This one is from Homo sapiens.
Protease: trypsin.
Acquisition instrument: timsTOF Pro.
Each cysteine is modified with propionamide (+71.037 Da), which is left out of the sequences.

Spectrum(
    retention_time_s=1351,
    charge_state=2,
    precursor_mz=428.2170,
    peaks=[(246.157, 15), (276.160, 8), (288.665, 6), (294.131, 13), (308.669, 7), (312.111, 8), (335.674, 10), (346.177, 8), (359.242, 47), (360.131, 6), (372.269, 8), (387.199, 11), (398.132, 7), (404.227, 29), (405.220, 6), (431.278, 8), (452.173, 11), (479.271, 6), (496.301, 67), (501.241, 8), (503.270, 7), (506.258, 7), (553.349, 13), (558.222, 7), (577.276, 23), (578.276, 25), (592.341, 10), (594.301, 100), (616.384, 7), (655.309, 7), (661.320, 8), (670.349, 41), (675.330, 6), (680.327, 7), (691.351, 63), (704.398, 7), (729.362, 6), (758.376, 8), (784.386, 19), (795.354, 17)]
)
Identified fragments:
246.157: y2
335.674: y5 2+
359.242: y3
360.131: b3
479.271: y4-NH3
496.301: y4
670.349: y5
784.386: y6
Sequence: ANCHLAR (0.98)
Modifications: only the fixed ones
Molecular formula: C34H58N14O10S
Monoisotopic mass: 854.4181 Da
Matched intensity: 31%
Cleavages seen: 5 of 6
Peptide ends: one end was not made by the enzyme
Order not fixed by the main ion series: A6-R7